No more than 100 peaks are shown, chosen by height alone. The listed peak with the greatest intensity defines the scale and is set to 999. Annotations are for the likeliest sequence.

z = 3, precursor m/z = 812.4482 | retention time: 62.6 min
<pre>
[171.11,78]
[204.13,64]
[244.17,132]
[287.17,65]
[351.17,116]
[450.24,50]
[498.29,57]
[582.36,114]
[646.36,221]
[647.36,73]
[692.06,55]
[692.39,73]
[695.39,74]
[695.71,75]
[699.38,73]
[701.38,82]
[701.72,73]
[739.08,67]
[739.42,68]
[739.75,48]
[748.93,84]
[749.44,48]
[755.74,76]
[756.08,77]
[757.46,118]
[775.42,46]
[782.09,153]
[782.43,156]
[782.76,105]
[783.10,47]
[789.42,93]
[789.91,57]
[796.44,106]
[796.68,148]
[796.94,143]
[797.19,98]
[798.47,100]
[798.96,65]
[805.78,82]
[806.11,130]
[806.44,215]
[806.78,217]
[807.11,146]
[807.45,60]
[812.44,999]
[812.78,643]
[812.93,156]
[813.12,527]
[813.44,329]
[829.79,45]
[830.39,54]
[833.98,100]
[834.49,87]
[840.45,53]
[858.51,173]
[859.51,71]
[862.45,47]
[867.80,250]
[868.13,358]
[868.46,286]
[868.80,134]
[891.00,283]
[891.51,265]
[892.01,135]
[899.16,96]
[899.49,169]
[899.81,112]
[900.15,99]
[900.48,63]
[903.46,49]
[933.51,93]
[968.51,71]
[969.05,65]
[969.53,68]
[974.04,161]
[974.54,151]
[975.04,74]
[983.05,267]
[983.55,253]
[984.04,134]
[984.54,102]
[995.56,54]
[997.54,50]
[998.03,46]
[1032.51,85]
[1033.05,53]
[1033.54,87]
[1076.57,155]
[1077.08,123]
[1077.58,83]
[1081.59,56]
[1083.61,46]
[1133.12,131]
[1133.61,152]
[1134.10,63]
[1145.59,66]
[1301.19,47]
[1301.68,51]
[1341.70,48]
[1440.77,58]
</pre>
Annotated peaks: 757.46 y7, 858.51 y8 +T, 995.56 y9 +H, 498.29 y9(2+), 997.54 y17(2+), 1033.05 y18(2+) +A, 1076.57 y19(2+) +S, 1133.12 y20(2+) +L, 755.74 y20(3+), 171.11 b2 +AV, 1083.61 b10, 1341.70 b12 +EE, 1440.77 b13 +V, 789.42 b14(2+) +H, 806.44 prec-18(3+), 812.44 prec(3+), 756.08 y20(3+) iso1, 789.91 b14(2+) iso1, 806.78 prec-18(3+) iso1, 807.11 prec-18(3+) iso2, 812.78 prec(3+) iso1, 859.51 y8 iso1, 1077.08 y19(2+) iso1, 1077.58 y19(2+) iso2, 1133.61 y20(2+) iso1, 1134.10 y20(2+) iso2
Candidates:
#1 AVLSAEKLRDEEVHTGLGELLR, probability 0.99
Calculated monoisotopic mass: 2434.3180 Da; Precursor mass error: +2.0 ppm; Matched intensity: 32%; Cleavages seen: 9 of 21; Protein match: Serpin H1 (Serpinh1, P19324); Measured neutral mass: 2434.323 Da; Stretches of unproven order: A1-V2, E6-D10, G16-R22
Likely co-fragmented peptide: INRVTDRNITLSLVANPSHLEAADPVVM(+15.99)GK, charge 4, m/z 812.44; its peaks: 204.13 y2, 351.17 y3, 450.24 y4, 646.36 y6, 699.38 b6, 903.46 y9, 1032.51 y10, 1145.59 y11

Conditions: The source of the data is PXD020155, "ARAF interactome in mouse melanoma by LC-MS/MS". The sample derives from Mus musculus. Sample details: strain: NRAS-mutated mouse melanoma cells; material: cultured melanoma cells; medium: HAM F-12 with 10% fetal bovine serum; extract: anti-ARAF immunoprecipitation, on-bead tryptic digest. For digestion, trypsin was used. Which instrument and fragmentation? Q Exactive HF-X and HCD.